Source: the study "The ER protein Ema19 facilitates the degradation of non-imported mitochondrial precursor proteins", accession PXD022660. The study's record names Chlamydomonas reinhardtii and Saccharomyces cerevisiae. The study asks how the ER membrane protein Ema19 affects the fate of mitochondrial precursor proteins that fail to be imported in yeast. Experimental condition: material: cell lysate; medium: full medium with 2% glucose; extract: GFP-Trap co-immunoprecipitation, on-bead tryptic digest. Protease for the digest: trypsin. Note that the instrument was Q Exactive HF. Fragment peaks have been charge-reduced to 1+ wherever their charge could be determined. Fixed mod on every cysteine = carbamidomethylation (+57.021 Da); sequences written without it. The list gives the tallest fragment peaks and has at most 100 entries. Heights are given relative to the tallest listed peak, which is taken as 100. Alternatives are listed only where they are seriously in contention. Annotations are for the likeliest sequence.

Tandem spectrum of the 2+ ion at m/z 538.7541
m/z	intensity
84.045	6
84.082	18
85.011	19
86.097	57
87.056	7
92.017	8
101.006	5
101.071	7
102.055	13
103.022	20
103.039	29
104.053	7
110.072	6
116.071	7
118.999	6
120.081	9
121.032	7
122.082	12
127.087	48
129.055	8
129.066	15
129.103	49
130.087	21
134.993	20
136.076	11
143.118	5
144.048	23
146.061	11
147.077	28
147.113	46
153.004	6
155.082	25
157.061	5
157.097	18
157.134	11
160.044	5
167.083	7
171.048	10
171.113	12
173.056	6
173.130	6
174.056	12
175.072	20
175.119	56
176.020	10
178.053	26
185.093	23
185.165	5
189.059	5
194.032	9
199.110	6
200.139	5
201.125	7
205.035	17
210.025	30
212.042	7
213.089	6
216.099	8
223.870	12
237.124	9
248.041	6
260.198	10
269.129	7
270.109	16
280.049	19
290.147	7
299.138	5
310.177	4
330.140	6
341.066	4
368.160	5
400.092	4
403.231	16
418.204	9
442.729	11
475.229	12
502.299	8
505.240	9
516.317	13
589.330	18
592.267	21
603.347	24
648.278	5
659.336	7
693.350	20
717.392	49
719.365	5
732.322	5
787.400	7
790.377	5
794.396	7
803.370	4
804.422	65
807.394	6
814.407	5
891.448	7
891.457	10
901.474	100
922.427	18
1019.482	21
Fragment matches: {"84.082": "Imm-K-NH3", "86.097": "Imm-L/I", "87.056": "Imm-N", "127.087": "a2+", "129.103": "y1-H2O+", "130.087": "y1-NH3+", "147.113": "y1+", "155.082": "b2+", "260.198": "y2+", "270.109": "b3+", "502.299": "y5+", "589.330": "y6+", "790.377": "y7-NH3+", "807.394": "y7+", "922.427": "y8+", "1019.482": "y9+"}
Rank 1: GPDW[Dioxidation]SGNAIK (prob. 0.90)
Mods: dioxidation on W4 | Elemental formula: C46H69N13O17 | Calculated mass: 1075.4934 Da | Share of listed intensity explained: 25% | Backbone bonds with an ion: 7 of 9 | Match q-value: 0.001 | Protein match: Asparagine synthetase [glutamine-hydrolyzing] 1 (ASN1, P49089) | Residues: 31-40 | Taxon: Saccharomyces cerevisiae